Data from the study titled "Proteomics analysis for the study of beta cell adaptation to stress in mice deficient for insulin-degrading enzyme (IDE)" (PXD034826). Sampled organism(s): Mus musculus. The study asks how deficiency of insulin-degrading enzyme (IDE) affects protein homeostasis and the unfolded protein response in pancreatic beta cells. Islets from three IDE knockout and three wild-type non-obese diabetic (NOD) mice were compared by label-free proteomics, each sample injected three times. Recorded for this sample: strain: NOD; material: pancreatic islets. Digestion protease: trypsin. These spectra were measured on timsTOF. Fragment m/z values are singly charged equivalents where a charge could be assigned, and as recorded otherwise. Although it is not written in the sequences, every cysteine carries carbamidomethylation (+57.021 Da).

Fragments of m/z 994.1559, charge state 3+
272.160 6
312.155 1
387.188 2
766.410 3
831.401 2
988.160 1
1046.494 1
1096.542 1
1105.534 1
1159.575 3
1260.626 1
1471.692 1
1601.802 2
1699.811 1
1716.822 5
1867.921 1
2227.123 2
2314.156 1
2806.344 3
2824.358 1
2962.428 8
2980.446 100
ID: not identified